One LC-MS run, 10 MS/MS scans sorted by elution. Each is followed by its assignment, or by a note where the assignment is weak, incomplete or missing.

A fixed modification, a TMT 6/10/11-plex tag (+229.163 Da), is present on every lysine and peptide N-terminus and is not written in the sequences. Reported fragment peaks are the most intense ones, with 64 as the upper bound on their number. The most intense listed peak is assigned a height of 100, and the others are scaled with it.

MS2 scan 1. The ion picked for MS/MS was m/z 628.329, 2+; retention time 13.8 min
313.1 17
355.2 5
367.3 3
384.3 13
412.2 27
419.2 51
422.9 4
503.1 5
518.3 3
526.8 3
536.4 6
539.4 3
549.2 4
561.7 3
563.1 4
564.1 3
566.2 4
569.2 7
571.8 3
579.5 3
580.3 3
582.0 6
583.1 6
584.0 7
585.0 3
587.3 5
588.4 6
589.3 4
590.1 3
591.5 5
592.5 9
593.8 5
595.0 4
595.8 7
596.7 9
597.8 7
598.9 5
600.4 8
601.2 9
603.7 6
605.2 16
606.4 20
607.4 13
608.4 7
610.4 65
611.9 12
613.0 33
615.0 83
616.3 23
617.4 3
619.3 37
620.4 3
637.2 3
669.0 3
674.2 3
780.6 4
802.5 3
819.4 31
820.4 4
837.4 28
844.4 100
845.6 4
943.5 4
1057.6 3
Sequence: no confident match

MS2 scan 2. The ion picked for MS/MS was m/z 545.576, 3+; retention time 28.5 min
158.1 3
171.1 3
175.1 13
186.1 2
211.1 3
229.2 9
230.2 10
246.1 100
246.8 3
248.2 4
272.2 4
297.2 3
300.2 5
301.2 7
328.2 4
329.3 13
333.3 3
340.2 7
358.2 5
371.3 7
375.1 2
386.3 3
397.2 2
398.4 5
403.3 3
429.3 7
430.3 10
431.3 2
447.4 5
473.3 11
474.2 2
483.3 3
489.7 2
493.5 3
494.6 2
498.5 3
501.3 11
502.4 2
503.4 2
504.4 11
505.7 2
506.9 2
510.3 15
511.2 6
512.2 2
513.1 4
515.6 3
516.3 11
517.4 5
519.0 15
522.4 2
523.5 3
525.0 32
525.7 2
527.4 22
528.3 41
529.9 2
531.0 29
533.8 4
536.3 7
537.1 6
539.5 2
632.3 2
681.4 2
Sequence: no peptide assigned

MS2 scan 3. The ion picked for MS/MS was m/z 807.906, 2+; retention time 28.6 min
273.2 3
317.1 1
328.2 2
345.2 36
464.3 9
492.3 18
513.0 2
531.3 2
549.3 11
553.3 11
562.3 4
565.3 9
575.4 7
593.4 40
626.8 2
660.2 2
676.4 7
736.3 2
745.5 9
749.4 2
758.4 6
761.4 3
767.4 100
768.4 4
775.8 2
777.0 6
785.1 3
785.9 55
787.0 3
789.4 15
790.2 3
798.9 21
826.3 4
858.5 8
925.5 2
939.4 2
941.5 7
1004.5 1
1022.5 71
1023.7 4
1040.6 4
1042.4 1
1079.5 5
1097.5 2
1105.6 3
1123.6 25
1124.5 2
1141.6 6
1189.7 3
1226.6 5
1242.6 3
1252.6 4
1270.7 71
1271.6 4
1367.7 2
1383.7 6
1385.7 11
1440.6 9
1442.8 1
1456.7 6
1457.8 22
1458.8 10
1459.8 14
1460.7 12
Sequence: no confident match

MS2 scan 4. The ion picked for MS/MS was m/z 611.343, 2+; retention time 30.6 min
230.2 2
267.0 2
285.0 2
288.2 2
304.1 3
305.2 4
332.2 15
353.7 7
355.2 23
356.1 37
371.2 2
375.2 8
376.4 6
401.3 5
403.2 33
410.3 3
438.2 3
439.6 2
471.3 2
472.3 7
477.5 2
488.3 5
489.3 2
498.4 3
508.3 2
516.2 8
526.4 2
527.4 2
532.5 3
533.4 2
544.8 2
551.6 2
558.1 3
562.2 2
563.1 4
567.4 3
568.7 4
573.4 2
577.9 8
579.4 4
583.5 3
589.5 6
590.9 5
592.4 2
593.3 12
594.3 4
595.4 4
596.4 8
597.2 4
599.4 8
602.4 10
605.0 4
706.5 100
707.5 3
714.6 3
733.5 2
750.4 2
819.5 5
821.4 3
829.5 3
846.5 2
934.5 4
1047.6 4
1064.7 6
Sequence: none found

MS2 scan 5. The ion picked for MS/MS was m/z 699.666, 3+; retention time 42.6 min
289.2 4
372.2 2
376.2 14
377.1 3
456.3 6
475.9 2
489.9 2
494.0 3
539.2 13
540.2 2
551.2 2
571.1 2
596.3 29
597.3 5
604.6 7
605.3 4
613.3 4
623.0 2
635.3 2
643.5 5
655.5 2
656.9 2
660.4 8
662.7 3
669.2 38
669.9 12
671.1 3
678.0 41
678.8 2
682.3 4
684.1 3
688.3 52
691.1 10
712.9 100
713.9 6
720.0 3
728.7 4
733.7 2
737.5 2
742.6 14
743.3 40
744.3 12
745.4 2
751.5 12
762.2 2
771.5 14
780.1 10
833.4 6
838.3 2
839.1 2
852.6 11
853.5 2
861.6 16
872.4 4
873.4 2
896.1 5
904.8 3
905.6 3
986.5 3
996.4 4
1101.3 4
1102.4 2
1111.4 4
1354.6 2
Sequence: no confident match

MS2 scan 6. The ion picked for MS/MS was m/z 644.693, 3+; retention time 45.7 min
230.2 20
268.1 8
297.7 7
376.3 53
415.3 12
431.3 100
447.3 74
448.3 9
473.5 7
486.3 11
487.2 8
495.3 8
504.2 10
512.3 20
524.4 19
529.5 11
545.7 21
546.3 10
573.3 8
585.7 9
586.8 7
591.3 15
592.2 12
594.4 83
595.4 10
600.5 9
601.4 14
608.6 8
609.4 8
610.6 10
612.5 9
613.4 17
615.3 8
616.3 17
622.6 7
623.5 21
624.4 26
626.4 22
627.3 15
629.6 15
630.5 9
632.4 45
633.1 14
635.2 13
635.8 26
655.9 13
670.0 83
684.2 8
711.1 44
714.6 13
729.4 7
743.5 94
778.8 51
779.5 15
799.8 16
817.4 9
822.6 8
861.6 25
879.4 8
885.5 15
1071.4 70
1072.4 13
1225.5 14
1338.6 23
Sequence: no confident match

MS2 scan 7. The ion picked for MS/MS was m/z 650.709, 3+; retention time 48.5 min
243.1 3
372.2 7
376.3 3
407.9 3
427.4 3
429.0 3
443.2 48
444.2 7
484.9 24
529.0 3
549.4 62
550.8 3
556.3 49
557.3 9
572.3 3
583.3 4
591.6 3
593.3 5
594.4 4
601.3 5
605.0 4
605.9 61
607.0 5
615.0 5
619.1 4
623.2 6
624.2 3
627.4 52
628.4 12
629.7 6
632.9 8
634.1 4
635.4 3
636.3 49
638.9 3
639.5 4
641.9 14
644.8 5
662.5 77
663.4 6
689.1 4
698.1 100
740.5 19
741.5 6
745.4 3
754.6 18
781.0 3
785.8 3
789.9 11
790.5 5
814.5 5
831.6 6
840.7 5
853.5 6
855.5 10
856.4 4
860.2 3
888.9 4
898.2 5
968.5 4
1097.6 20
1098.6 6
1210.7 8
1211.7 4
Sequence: unknown

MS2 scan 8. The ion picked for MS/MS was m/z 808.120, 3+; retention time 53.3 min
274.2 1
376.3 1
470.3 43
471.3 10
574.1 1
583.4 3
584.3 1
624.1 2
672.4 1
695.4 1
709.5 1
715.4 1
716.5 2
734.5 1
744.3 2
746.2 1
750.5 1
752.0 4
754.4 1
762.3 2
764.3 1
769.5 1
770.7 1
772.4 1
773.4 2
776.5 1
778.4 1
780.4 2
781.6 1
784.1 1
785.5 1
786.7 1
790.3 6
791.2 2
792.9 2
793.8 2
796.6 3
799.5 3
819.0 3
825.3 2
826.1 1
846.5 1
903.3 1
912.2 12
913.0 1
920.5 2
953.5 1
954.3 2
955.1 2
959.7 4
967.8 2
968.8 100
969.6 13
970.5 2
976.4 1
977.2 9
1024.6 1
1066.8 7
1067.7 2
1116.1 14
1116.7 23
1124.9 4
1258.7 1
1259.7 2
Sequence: unidentified

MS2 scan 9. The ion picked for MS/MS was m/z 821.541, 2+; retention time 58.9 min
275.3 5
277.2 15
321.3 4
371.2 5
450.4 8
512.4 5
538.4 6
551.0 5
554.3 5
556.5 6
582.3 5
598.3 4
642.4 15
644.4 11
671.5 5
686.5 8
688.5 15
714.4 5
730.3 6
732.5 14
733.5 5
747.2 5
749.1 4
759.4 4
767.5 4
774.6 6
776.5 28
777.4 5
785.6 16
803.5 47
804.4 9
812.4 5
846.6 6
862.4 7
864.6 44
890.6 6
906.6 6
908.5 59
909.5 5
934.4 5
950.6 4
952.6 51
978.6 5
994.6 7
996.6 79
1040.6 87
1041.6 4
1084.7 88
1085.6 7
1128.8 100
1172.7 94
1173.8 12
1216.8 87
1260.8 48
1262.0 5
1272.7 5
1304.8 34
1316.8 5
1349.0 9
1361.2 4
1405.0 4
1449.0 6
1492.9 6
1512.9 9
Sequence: unknown

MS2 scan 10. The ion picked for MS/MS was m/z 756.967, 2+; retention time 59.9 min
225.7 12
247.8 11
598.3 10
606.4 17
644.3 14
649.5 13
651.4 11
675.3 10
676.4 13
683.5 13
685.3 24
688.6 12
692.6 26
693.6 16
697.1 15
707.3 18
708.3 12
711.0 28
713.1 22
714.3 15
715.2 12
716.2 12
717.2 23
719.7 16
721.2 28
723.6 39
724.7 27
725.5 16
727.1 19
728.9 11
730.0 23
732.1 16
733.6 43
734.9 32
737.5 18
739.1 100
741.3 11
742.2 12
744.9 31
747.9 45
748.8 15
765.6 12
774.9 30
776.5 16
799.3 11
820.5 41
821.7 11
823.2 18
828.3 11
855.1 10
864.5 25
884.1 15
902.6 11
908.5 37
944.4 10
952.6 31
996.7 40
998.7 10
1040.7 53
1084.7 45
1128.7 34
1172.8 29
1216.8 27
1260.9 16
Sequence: no confident match

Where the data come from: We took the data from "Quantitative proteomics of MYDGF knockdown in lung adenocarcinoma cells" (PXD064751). The sample was obtained from Homo sapiens. Protein in TEABC, TCEP reduction, MMTS alkylation, trypsin digestion, TMT 6-plex labelling and pooling; SCX fractionation then nano reversed-phase C18 LC-MS/MS on an Orbitrap Fusion Lumos. Enzyme used for proteolysis: trypsin. Setup: Orbitrap Fusion Lumos, CID. Fragment tolerance: 0.5 m/z.